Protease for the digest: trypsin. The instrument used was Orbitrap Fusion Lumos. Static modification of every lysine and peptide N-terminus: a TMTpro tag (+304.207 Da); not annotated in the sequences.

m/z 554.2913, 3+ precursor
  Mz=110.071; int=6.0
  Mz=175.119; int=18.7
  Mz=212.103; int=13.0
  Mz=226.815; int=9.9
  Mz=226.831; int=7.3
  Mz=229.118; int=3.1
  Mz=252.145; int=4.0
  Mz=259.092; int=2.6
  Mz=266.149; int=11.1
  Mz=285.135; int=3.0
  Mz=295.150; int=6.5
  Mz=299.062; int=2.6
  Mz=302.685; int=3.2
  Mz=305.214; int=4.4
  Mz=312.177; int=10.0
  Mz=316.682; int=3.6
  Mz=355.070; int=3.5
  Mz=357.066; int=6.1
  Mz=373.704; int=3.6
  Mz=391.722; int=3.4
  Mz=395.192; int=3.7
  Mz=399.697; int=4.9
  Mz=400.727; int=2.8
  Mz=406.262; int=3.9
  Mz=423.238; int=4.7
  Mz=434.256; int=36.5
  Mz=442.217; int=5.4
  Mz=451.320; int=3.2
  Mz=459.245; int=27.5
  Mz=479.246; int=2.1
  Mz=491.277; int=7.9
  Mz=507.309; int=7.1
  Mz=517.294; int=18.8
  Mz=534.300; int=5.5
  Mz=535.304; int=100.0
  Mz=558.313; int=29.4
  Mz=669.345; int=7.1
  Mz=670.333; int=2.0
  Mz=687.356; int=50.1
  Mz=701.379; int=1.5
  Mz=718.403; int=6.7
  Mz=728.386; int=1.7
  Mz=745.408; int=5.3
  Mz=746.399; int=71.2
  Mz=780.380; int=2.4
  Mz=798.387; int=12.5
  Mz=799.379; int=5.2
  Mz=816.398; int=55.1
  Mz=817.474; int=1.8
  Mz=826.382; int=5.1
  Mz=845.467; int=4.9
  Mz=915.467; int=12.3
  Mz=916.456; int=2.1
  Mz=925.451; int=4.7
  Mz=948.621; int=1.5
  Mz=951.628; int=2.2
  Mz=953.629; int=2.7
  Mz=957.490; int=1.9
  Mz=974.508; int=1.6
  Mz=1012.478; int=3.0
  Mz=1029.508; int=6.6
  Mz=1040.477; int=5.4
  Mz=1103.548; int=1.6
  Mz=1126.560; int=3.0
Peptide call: ETPNVEEVFHR 99%
Modified residues: only the fixed ones; Elemental formula: C67[13C]7H114N18[15N]2O23; Precursor error: -1.2 ppm; Intensity explained: 82%; Bonds covered: 10 of 10; Neutral mass: 1659.852 Da
Ion assignments: 110.07 imm(H) | 175.12 y1 | 212.10 PN internal | 229.12 VE internal | 259.09 EE internal | 285.14 FH internal | 295.15 y2-NH3 | 305.21 intact tag | 312.18 y2 | 399.70 y6-H2O 2+ | 406.26 a1 | 434.26 b1 | 442.22 y3-NH3 | 459.25 y3 | 507.31 a2 | 517.29 b2-H2O | 535.30 b2 | 558.31 y4 | 669.35 y5-H2O | 670.33 y5-NH3 | 687.36 y5 | 718.40 a4 | 728.39 b4-H2O | 746.40 b4 | 798.39 y6-H2O | 799.38 y6-NH3 | 816.40 y6 | 817.47 a5 | 845.47 b5 | 915.47 y7 | 957.49 b6-NH3 | 974.51 b6 | 1012.48 y8-NH3 | 1029.51 y8 | 1103.55 b7 | 1126.56 y9